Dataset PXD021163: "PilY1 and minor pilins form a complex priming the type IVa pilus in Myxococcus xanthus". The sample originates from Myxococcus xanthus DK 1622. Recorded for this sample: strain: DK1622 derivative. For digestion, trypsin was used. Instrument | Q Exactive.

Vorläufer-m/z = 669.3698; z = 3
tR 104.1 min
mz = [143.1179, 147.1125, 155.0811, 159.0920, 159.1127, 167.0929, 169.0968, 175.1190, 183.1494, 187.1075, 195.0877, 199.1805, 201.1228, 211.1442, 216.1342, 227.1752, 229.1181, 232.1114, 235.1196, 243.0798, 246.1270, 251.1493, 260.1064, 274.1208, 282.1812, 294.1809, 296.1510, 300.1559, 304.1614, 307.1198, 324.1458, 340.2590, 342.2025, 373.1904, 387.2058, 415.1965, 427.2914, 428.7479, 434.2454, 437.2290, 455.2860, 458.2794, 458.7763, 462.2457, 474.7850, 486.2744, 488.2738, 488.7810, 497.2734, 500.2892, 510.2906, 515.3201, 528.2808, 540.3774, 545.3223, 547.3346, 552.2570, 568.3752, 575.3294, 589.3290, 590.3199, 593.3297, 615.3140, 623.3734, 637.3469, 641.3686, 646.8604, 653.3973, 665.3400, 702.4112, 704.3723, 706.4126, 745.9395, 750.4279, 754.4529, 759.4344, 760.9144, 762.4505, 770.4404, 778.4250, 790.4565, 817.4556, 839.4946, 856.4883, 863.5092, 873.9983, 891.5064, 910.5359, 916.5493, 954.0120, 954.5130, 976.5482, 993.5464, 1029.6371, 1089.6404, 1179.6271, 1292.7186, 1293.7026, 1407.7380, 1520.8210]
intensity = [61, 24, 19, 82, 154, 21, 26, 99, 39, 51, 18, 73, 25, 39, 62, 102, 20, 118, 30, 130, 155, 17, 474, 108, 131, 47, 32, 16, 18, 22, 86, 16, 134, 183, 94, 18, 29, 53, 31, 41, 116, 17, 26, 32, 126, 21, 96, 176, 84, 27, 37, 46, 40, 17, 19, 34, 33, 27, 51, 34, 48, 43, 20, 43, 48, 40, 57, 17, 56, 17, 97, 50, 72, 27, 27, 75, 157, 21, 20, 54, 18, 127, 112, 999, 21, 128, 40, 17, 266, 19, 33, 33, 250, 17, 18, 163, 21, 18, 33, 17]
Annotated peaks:
175.1190: y1
304.1614: y2
589.3290: y5
702.4112: y6
759.4344: y7
856.4883: y8
428.7479: y8 2+
993.5464: y9
497.2734: y9 2+
1179.6271: y10
590.3199: y10 2+
1292.7186: y11
646.8604: y11 2+
1407.7380: y12
704.3723: y12 2+
1520.8210: y13
760.9144: y13 2+
817.4556: y14 2+
873.9983: y15 2+
954.0120: y16 2+
260.1064: b2
373.1904: b3
486.2744: b4
232.1114: a2
458.2794: a4
155.0811: int(PG)
199.1805: int(LL-CO)
201.1228: int(LD-CO)
227.1752: int(LL)
229.1181: int(LD)
235.1196: int(HP)
246.1270: int(C[+57.0215]L-CO)
274.1208: int(C[+57.0215]L)
296.1510: int(WH-CO)
324.1458: int(WH)
340.2590: int(LLL)
342.2025: int(LLD)
387.2058: int(C[+57.0215]LL)
415.1965: int(DIW)
437.2290: int(IWH)
455.2860: int(LLLD)
500.2892: int(C[+57.0215]LLL)
528.2808: int(LDIW)
552.2570: int(DIWH)
159.0920: immonium W
954.5130: y16 2+ isotope
Putative peptide: VC[+57.0215]LLLDIWHPGLTAIER
Confidence in the match: secure
Monoisotopic mass: 2005.0819 Da
Mass error: +2.8 ppm
Intensity explained: 63%
Backbone bonds with an ion: 14 of 16
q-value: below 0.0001
Likely also present: SVSKLPGLGHIPIIGELFK, charge 3, m/z 669.07; its peaks: y1 147.1125, b2 187.1075, y2 294.1809, b5 515.3201, y5 593.3297, y6 706.4126, b9 839.4946, y8 916.5493, y9 1029.6371, b11 1089.6404